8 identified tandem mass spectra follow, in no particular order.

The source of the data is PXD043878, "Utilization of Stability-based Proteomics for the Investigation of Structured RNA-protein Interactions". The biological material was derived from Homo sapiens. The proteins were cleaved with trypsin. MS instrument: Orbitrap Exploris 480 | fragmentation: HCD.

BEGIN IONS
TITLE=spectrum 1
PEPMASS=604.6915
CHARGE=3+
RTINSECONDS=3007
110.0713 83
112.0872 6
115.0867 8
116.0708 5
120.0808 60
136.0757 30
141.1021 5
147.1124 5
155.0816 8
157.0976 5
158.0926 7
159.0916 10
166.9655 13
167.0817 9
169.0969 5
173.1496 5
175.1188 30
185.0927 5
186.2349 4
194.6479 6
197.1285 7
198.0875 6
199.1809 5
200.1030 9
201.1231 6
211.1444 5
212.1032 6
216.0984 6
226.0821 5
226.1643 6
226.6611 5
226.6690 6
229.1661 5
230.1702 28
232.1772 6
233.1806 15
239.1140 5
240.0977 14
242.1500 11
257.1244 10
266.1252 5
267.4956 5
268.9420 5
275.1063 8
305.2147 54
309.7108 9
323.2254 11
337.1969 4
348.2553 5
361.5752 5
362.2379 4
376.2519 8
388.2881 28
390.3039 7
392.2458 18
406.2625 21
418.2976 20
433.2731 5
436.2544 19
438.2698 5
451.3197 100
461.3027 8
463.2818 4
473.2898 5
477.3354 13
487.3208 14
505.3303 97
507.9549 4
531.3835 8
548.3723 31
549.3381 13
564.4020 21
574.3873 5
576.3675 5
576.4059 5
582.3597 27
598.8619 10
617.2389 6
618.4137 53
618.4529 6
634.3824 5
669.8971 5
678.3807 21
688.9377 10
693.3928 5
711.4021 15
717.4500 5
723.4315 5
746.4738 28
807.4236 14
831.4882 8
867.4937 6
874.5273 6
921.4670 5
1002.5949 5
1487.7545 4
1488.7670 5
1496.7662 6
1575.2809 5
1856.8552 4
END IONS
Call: (tmtpro)-SILQQAGVEMK(tmtpro) 99%
Modified residues: a TMTpro tag on the N-terminus and a TMTpro tag on K11 | Bond coverage: 10 of 10
Labelled peaks: 226.16 is y1(2+); 257.12 is internal-QAG; 305.21 is tag ion; 392.25 is b1; 451.32 is y1; 477.34 is a2; 487.32 is b2-H2O; 505.33 is b2; 582.36 is y2; 618.41 is b3; 693.39 is y3-H2O; 711.40 is y3; 746.47 is b4; 867.49 is y5; 874.53 is b5; 1002.59 is b7

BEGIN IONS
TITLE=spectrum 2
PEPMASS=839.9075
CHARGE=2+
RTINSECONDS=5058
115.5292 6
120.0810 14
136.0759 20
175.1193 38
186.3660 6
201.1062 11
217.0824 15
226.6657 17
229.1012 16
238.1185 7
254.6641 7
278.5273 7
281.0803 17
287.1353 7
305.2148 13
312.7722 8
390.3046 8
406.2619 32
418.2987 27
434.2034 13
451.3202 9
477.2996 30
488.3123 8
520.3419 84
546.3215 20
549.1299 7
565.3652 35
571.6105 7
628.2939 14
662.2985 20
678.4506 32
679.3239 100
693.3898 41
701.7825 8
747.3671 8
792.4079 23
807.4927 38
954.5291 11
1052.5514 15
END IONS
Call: (tmtpro)-LFLEM(ox)LEAMM(ox)D 90% / (tmtpro)-LFLEM(ox)LEAM(ox)MD 5%
Modified residues: a TMTpro tag on the N-terminus, oxidation on M5 and oxidation on M10 | Bond coverage: 6 of 10
Labelled peaks for the leading candidate: 120.08 is imm(F); 217.08 is y2-CH4SO; 281.08 is y2; 305.21 is tag ion; 390.30 is a1; 418.30 is b1; 565.37 is b2; 678.45 is b3; 807.49 is b4; 954.53 is b5

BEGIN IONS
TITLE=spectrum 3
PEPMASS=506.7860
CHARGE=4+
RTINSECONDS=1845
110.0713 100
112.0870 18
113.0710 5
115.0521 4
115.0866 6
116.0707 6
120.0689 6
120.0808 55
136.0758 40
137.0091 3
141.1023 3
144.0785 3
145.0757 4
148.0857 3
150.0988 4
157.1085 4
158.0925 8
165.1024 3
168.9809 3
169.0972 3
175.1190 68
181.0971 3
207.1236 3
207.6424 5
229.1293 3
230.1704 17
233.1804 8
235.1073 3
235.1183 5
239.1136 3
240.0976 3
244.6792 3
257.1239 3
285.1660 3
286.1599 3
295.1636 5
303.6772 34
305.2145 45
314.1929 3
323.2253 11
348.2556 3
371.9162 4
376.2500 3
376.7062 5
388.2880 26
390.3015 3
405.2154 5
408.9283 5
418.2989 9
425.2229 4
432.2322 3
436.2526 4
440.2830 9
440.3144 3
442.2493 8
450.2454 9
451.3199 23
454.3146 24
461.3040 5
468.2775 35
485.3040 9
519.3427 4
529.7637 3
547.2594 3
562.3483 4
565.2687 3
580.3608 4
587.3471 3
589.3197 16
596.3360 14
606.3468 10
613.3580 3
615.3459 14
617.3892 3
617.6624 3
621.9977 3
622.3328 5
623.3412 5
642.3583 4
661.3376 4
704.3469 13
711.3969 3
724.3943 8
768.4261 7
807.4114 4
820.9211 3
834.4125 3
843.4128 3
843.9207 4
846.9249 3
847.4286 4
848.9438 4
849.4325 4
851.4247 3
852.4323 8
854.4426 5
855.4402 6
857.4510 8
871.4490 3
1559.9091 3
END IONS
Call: (tmtpro)-YQQFK(tmtpro)DFQRR 99%
Modified residues: a TMTpro tag on the N-terminus and a TMTpro tag on K5 | Bond coverage: 5 of 9
Labelled peaks: 112.09 is imm(R-NH3); 120.08 is imm(F); 136.08 is imm(Y); 157.11 is y1-H2O; 158.09 is y1-NH3; 175.12 is y1; 295.16 is y4-NH3(2+); 303.68 is y4(2+); 305.21 is tag ion; 314.19 is y2-NH3; 432.23 is internal-FQR; 440.28 is a1; 442.25 is y3-NH3; 468.28 is b1; 547.26 is internal-DFQR; 589.32 is y4-NH3; 596.34 is b2; 606.35 is y4; 642.36 is y7-NH3(2+); 704.35 is y5-NH3; 724.39 is b3; 854.44 is b4-NH3

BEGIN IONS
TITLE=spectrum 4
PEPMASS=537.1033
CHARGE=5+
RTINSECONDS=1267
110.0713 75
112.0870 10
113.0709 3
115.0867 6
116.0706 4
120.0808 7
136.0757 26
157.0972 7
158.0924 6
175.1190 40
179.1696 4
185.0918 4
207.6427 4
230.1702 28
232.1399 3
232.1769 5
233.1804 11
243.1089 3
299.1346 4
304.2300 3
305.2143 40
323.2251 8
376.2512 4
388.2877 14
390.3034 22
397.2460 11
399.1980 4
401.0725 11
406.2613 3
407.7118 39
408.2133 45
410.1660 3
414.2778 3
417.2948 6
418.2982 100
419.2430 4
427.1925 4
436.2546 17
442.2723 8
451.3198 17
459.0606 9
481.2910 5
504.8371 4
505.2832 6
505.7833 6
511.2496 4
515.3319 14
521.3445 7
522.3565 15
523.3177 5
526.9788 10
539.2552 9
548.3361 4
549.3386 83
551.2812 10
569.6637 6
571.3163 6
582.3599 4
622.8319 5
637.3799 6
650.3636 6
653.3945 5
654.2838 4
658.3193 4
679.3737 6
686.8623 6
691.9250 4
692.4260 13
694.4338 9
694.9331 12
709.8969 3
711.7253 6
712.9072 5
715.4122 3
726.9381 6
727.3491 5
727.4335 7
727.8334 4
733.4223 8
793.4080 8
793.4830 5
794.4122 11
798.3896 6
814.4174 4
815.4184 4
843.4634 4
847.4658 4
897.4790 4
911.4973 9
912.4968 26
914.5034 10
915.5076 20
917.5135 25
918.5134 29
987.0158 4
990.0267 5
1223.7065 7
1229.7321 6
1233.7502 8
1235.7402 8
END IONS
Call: (tmtpro)-LMPSNQQHK(tmtpro)TDEK(tmtpro)GR 99%
Modified residues: a TMTpro tag on the N-terminus, a TMTpro tag on K9 and a TMTpro tag on K13 | Bond coverage: 12 of 14
Labelled peaks: 110.07 is imm(H); 112.09 is imm(R-NH3); 158.09 is y1-NH3; 175.12 is y1; 232.14 is y2; 299.13 is internal-PSN; 305.21 is tag ion; 390.30 is a1; 397.25 is y4(2+); 418.30 is b1; 427.19 is internal-PSNQ; 481.29 is y7(3+); 505.28 is y6(2+); 505.78 is y6(2+)+i; 521.34 is a2; 526.98 is y8(3+); 549.34 is b2; 569.66 is y9(3+); 650.36 is y11(3+); 679.37 is y12(3+); 711.73 is y13(3+); 715.41 is b4-H2O; 733.42 is b4; 793.48 is y4; 847.47 is b5

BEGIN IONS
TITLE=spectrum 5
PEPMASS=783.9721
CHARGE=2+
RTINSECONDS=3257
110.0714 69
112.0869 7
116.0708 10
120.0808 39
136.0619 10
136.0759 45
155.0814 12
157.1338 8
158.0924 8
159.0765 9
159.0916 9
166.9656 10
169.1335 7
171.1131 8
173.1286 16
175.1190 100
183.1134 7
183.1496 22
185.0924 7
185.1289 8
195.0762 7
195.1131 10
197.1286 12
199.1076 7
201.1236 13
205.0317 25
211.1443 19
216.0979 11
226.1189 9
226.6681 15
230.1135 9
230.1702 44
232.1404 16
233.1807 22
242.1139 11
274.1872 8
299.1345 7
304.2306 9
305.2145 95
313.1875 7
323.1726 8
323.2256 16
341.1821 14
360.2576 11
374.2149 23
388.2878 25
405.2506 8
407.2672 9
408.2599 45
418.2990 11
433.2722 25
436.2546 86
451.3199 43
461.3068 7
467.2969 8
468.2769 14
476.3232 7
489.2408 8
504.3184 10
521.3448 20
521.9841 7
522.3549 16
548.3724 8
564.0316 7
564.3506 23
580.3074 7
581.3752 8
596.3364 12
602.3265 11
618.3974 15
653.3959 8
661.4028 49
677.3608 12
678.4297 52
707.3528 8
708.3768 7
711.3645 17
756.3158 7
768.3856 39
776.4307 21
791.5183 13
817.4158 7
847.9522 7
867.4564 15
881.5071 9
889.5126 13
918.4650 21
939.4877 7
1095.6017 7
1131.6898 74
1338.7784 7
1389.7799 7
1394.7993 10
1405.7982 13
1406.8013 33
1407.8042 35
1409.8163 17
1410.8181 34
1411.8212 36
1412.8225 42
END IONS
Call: (tmtpro)-MPGSVIPPPLVR 99%
Modified residues: a TMTpro tag on the N-terminus | Bond coverage: 7 of 11
Labelled peaks: 112.09 is imm(R-NH3); 158.09 is y1-NH3; 175.12 is y1; 242.11 is internal-PGS; 274.19 is y2; 305.21 is tag ion; 341.18 is internal-PGSV; 405.25 is internal-IPPP; 407.27 is internal-VIPP; 408.26 is a1; 436.25 is b1; 467.30 is y4-NH3; 504.32 is internal-PPPLV; 564.35 is y5-NH3; 581.38 is y5; 661.40 is y6-NH3; 677.36 is b4; 678.43 is y6; 776.43 is b5; 791.52 is y7; 889.51 is b6; 1131.69 is y11

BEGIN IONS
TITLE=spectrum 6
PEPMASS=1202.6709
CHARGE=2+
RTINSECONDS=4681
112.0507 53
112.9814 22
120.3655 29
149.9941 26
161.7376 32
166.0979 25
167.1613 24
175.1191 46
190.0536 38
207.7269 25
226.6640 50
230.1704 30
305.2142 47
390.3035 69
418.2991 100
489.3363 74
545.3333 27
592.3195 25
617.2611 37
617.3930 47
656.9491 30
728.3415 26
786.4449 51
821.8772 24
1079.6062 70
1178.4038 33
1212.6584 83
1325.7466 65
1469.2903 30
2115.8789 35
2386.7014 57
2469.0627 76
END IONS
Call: (tmtpro)-IAQFLSDIPETVPLSTVNR 90%
Modified residues: a TMTpro tag on the N-terminus | Bond coverage: 7 of 18
Labelled peaks: 175.12 is y1; 305.21 is tag ion; 390.30 is a1; 418.30 is b1; 489.34 is b2; 617.39 is b3; 786.44 is y7; 1079.61 is b7; 1212.66 is y11; 1325.75 is y12

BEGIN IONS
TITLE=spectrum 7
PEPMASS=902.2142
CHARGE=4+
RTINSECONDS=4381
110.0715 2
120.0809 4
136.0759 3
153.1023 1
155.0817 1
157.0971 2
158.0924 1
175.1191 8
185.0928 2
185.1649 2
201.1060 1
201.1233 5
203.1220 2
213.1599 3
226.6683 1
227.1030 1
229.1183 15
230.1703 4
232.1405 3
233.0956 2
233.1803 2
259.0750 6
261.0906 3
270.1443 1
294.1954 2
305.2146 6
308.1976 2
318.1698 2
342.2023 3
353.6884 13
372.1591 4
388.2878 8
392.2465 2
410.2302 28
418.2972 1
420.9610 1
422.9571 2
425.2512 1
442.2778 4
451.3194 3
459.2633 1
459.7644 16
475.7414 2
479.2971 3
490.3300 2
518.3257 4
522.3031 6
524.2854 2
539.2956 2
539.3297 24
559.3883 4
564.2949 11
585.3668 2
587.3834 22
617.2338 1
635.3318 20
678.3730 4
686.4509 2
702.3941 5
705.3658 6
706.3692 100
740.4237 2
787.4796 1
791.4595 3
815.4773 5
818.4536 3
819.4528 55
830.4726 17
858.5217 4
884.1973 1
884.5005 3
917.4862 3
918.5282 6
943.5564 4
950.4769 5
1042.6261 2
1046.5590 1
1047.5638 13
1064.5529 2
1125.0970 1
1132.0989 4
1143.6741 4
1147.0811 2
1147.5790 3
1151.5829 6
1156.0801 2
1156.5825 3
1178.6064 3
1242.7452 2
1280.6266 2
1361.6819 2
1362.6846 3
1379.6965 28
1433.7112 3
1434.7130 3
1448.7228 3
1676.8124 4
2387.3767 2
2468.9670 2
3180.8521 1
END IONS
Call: (tmtpro)-SGDAAIVEM(ox)VPGK(tmtpro)PM(ox)CVESFSQYPPLGR 95%
Modified residues: a TMTpro tag on the N-terminus, oxidation on M9, a TMTpro tag on K13 and oxidation on M15 | Bond coverage: 17 of 27
Labelled peaks: 120.08 is imm(F); 136.08 is imm(Y); 155.08 is internal-PG; 158.09 is y1-NH3; 175.12 is y1; 185.16 is internal-IV-CO; 201.12 is internal-VE-CO; 213.16 is internal-IV; 229.12 is internal-VE; 232.14 is y2; 305.21 is tag ion; 308.20 is internal-PPL; 342.20 is internal-IVE; 392.25 is b1; 425.25 is y4-NH3; 442.28 is y4; 490.33 is internal-GK(tmtpro); 522.30 is y5-NH3; 539.33 is y5; 564.29 is b3; 587.38 is internal-PGK(tmtpro); 635.33 is b4; 678.37 is a5; 686.45 is internal-VPGK(tmtpro); 702.39 is y6; 706.37 is b5; 791.46 is a6; 819.45 is b6; 917.49 is y8; 918.53 is b7; 1047.56 is b8; 1064.55 is y9; 1151.58 is y10; 1280.63 is y11; 1361.68 is y12-H2O; 1362.68 is y12-H2O+i; 1379.70 is y12

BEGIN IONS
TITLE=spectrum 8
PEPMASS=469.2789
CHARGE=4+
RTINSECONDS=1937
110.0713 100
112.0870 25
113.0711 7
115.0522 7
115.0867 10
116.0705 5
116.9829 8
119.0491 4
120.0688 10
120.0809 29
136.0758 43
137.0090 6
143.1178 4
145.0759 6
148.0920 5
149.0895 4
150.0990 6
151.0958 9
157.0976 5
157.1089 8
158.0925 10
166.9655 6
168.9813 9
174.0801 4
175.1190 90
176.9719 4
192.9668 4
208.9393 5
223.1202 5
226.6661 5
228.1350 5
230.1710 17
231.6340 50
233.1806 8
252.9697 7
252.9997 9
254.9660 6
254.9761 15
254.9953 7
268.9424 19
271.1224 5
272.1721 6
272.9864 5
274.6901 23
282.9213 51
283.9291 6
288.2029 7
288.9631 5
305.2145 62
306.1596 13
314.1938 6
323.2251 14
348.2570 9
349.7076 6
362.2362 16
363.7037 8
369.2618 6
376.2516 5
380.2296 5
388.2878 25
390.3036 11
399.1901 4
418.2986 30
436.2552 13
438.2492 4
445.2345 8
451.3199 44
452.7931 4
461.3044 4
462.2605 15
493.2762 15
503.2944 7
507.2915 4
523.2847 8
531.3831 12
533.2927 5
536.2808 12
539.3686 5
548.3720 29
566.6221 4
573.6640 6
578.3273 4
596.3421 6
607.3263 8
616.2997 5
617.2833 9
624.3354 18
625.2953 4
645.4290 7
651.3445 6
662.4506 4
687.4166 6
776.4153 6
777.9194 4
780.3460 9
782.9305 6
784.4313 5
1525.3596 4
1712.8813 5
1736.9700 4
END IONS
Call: (tmtpro)-ILNK(tmtpro)YGDMRR 99%
Modified residues: a TMTpro tag on the N-terminus and a TMTpro tag on K4 | Bond coverage: 6 of 9
Labelled peaks: 112.09 is imm(R-NH3); 136.08 is imm(Y); 157.11 is y1-H2O; 158.09 is y1-NH3; 175.12 is y1; 223.12 is y3-NH3(2+); 231.63 is y3(2+); 305.21 is tag ion; 314.19 is y2-NH3; 390.30 is a1; 399.19 is y6(2+); 418.30 is b1; 445.23 is y3-NH3; 462.26 is y3; 531.38 is b2; 539.37 is b4(2+); 616.30 is y5-H2O; 617.28 is y5-NH3; 645.43 is b3; 780.35 is y6-NH3